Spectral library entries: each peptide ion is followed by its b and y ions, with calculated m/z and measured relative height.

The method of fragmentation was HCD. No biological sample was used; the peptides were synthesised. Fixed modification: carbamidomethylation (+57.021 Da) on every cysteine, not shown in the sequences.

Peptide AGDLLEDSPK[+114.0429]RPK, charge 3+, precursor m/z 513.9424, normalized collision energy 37
Masse 129.066 Int. 49 [b2]
Masse 147.113 Int. 3 [y1]
Masse 244.093 Int. 100 [b3]
Masse 244.166 Int. 24 [y2]
Masse 357.177 Int. 11 [b4]
Masse 370.232 Int. 52 [y5 2+]
Masse 400.267 Int. 26 [y3]
Masse 413.748 Int. 52 [y6 2+]
Masse 470.261 Int. 3 [b5]
Masse 471.262 Int. 24 [y7 2+]
Masse 535.783 Int. 42 [y8 2+]
Masse 592.325 Int. 61 [y9 2+]
Masse 642.405 Int. 16 [y4]
Masse 648.867 Int. 16 [y10 2+]
Masse 706.381 Int. 11 [y11 2+]
Masse 734.891 Int. 18 [y12 2+]
Masse 739.457 Int. 90 [y5]
Masse 826.489 Int. 98 [y6]
Masse 941.516 Int. 81 [y7]
Masse 1070.559 Int. 79 [y8]
Masse 1183.643 Int. 18 [y9]

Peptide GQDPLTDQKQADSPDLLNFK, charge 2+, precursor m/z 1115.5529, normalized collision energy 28
Masse 294.181 Int. 10 [y2]
Masse 408.224 Int. 16 [y3]
Masse 511.251 Int. 3 [b5]
Masse 521.308 Int. 9 [y4]
Masse 612.299 Int. 4 [b6]
Masse 634.392 Int. 11 [y5]
Masse 727.326 Int. 13 [b7]
Masse 846.472 Int. 13 [y7]
Masse 855.384 Int. 5 [b8]
Masse 860.431 Int. 6 [y15 2+]
Masse 933.504 Int. 24 [y8]
Masse 965.499 Int. 100 [y17 2+]
Masse 968.966 Int. 4 [b18 2+]
Masse 983.479 Int. 2 [b9]
Masse 1023.013 Int. 18 [y18 2+]
Masse 1048.531 Int. 9 [y9]
Masse 1111.538 Int. 3 [b10]
Masse 1119.568 Int. 13 [y10]
Masse 1182.575 Int. 3 [b11]
Masse 1247.627 Int. 9 [y11]
Masse 1297.602 Int. 15 [b12]
Masse 1375.722 Int. 4 [y12]
Masse 1384.634 Int. 5 [b13]
Masse 1503.780 Int. 8 [y13]
Masse 1618.807 Int. 3 [y14]

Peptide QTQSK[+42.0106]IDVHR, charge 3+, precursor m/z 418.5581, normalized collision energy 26
Masse 156.593 Int. 5 [y2 2+]
Masse 175.119 Int. 19 [y1]
Masse 206.127 Int. 22 [y3 2+]
Masse 230.114 Int. 8 [b2]
Masse 263.640 Int. 11 [y4 2+]
Masse 312.178 Int. 30 [y2]
Masse 320.182 Int. 13 [y5 2+]
Masse 405.235 Int. 19 [y6 2+]
Masse 411.246 Int. 36 [y3]
Masse 448.751 Int. 49 [y7 2+]
Masse 512.780 Int. 7 [y8 2+]
Masse 526.273 Int. 100 [y4]
Masse 563.304 Int. 4 [y9 2+]
Masse 615.310 Int. 3 [b5]
Masse 639.357 Int. 53 [y5]
Masse 809.463 Int. 5 [y6]
Masse 896.495 Int. 9 [y7]

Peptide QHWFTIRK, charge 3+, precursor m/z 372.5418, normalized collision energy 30
Masse 147.113 Int. 10 [y1]
Masse 208.653 Int. 3 [y3 2+]
Masse 259.176 Int. 11 [y4 2+]
Masse 266.125 Int. 8 [b2]
Masse 303.214 Int. 34 [y2]
Masse 332.711 Int. 9 [y5 2+]
Masse 416.298 Int. 75 [y3]
Masse 425.750 Int. 5 [y6 2+]
Masse 452.204 Int. 10 [b3]
Masse 494.280 Int. 3 [y7 2+]
Masse 517.346 Int. 100 [y4]
Masse 664.414 Int. 35 [y5]
Masse 850.493 Int. 11 [y6]

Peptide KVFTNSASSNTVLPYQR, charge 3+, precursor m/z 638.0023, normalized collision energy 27
Masse 175.119 Int. 4 [y1]
Masse 228.171 Int. 1 [b2]
Masse 282.150 Int. 24 [y4 2+]
Masse 303.178 Int. 1 [y2]
Masse 338.692 Int. 8 [y5 2+]
Masse 375.239 Int. 2 [b3]
Masse 466.241 Int. 6 [y3]
Masse 518.757 Int. 1 [b10 2+]
Masse 539.288 Int. 1 [y9 2+]
Masse 563.294 Int. 100 [y4]
Masse 569.280 Int. 25 [b11 2+]
Masse 676.378 Int. 69 [y5]
Masse 748.399 Int. 6 [b7]
Masse 775.446 Int. 20 [y6]
Masse 835.431 Int. 6 [b8]
Masse 876.494 Int. 5 [y7]
Masse 922.463 Int. 5 [b9]
Masse 990.537 Int. 3 [y8]
Masse 1036.506 Int. 6 [b10]
Masse 1137.553 Int. 10 [b11]
Masse 1236.622 Int. 8 [b12]
Masse 1349.706 Int. 4 [b13]

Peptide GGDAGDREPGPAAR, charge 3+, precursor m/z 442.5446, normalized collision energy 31
Masse 115.050 Int. 13 [b2]
Masse 175.119 Int. 7 [y1]
Masse 207.627 Int. 8 [y4 2+]
Masse 230.077 Int. 27 [b3]
Masse 246.156 Int. 2 [y2]
Masse 284.664 Int. 6 [y6 2+]
Masse 301.114 Int. 3 [b4]
Masse 317.193 Int. 4 [y3]
Masse 414.246 Int. 15 [y4]
Masse 427.236 Int. 15 [y8 2+]
Masse 471.267 Int. 11 [y5]
Masse 484.749 Int. 10 [y9 2+]
Masse 513.260 Int. 100 [y10 2+]
Masse 548.778 Int. 57 [y11 2+]
Masse 568.320 Int. 17 [y6]
Masse 606.292 Int. 23 [y12 2+]
Masse 697.363 Int. 2 [y7]
Masse 758.306 Int. 3 [b8]
Masse 912.381 Int. 1 [b10]

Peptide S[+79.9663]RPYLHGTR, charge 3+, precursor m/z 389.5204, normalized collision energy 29
Masse 175.119 Int. 13 [y1]
Masse 235.627 Int. 56 [y4 2+]
Masse 276.167 Int. 5 [y2]
Masse 292.169 Int. 5 [y5 2+]
Masse 324.107 Int. 2 [b2]
Masse 333.188 Int. 100 [y3]
Masse 373.701 Int. 2 [y6 2+]
Masse 421.160 Int. 2 [b3]
Masse 422.227 Int. 12 [y7 2+]
Masse 470.247 Int. 54 [y4]
Masse 583.331 Int. 6 [y5]
Masse 584.223 Int. 6 [b4]
Masse 697.307 Int. 4 [b5]
Masse 746.394 Int. 5 [y6]
Masse 843.447 Int. 1 [y7]

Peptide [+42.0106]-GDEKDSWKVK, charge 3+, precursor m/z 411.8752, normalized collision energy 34
Masse 147.113 Int. 100 [y1]
Masse 187.642 Int. 2 [y3 2+]
Masse 215.066 Int. 17 [b2]
Masse 246.181 Int. 75 [y2]
Masse 280.681 Int. 5 [y4 2+]
Masse 324.197 Int. 30 [y5 2+]
Masse 344.109 Int. 6 [b3]
Masse 374.276 Int. 67 [y3]
Masse 381.711 Int. 7 [y6 2+]
Masse 445.758 Int. 33 [y7 2+]
Masse 472.204 Int. 3 [b4]
Masse 510.280 Int. 15 [y8 2+]
Masse 544.256 Int. 2 [b9 2+]
Masse 560.355 Int. 22 [y4]
Masse 567.793 Int. 15 [y9 2+]
Masse 587.231 Int. 28 [b5]
Masse 647.388 Int. 26 [y5]
Masse 674.263 Int. 12 [b6]
Masse 762.414 Int. 38 [y6]
Masse 890.509 Int. 7 [y7]
Masse 1019.552 Int. 1 [y8]

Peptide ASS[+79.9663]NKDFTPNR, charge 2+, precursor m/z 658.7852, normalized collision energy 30
Masse 159.076 Int. 3 [b2]
Masse 175.119 Int. 11 [y1]
Masse 386.215 Int. 52 [y3]
Masse 439.230 Int. 9 [y7 2+]
Masse 487.262 Int. 35 [y4]
Masse 496.251 Int. 100 [y8 2+]
Masse 579.751 Int. 11 [y9 2+]
Masse 634.331 Int. 49 [y5]
Masse 683.240 Int. 5 [b6]
Masse 749.358 Int. 98 [y6]
Masse 877.453 Int. 17 [y7]
Masse 991.496 Int. 64 [y8]

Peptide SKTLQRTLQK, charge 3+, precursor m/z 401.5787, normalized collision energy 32
Masse 147.113 Int. 68 [y1]
Masse 216.134 Int. 46 [b2]
Masse 275.171 Int. 9 [y2]
Masse 317.182 Int. 10 [b3]
Masse 387.235 Int. 11 [y6 2+]
Masse 388.255 Int. 4 [y3]
Masse 408.240 Int. 6 [b7 2+]
Masse 443.777 Int. 33 [y7 2+]
Masse 464.782 Int. 5 [b8 2+]
Masse 489.303 Int. 6 [y4]
Masse 494.301 Int. 100 [y8 2+]
Masse 558.348 Int. 8 [y9 2+]
Masse 645.404 Int. 15 [y5]
Masse 714.426 Int. 19 [b6]
Masse 773.463 Int. 51 [y6]
Masse 815.473 Int. 7 [b7]
Masse 886.547 Int. 10 [y7]
Masse 928.557 Int. 2 [b8]
Masse 987.595 Int. 5 [y8]